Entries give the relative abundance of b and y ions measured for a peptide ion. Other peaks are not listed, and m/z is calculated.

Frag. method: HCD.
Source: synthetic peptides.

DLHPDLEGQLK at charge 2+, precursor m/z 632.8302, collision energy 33
147.113 13 y1
229.118 2 b2
260.197 7 y2
346.174 1 b6^2
366.177 49 b3
388.255 2 y3
410.695 1 b7^2
439.206 1 b8^2
445.277 11 y4
450.245 6 y8^2
463.230 1 b4
503.235 1 b9^2
518.775 18 y9^2
574.320 4 y5
575.317 2 y10^2
578.257 3 b5
687.404 12 y6
691.341 3 b6
802.430 7 y7
820.384 5 b7
877.405 3 b8
899.483 100 y8
1005.464 10 b9
1036.542 3 y9
1118.548 2 b10

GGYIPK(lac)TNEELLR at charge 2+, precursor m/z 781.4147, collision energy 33
115.050 1 b2
175.119 22 y1
278.114 37 b3
288.203 34 y2
391.198 1 b4
401.287 3 y3
530.330 3 y4
537.793 1 y8^2
586.320 33 y9^2
642.862 1 y10^2
659.372 3 y5
724.393 49 y11^2
773.415 14 y6
789.414 1 b7
874.463 19 y7
1074.579 8 y8
1171.632 100 y9
1284.716 1 y10

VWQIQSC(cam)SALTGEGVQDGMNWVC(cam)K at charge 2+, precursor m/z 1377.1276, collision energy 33
286.155 52 b2
307.143 42 y2
406.212 20 y3
414.214 100 b3
592.291 18 y4
706.334 19 y5
894.396 41 y7
1009.423 17 y8
1293.571 19 y11
1580.683 13 y14
1851.836 15 y17

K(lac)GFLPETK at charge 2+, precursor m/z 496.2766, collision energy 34
147.113 53 y1
248.160 55 y2
258.145 45 b2
405.213 74 b3
474.256 100 y4
518.297 14 b4
587.340 21 y5
734.408 13 y6
791.430 39 y7